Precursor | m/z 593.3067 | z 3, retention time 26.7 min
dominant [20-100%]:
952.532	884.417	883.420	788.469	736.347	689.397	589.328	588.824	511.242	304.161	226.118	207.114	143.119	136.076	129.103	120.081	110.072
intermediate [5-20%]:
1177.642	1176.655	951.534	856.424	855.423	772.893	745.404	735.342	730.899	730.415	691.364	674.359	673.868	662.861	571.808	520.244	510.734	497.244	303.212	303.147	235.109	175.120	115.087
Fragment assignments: {"y1": 175.120, "y2": 303.212, "y6": 689.397, "y7": 788.469, "y8": 951.534, "y10": 1176.655, "y10^2": 588.824, "b2": 235.109, "a2": 207.114, "PQYVSV internal": 674.359, "imm(F)": 120.081, "imm(Y)": 136.076}
Best match: AYYGFPQYVSVAEKR (near certain, 99%)
Formula: C84H120N20O23 | Calculated mass: 1776.8835 Da | Explained intensity: 37% | Source protein: Zinc finger SWIM-type profile (DEACI_1880, A0A8S0XWS4) | Protein positions: 2-16

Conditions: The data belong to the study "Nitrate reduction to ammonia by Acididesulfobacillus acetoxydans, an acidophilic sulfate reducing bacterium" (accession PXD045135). The sample material stems from Acididesulfobacillus acetoxydans. Recorded for this sample: strain: DSM 29876; material: cells; medium: anoxic basal medium with glycerol and yeast extract; time: mid-exponential phase; treatment: sulfate as electron acceptor (20 mM sulfate). Digestion was done with trypsin. The instrument in this experiment was Orbitrap Exploris 480; ions were fragmented by HCD.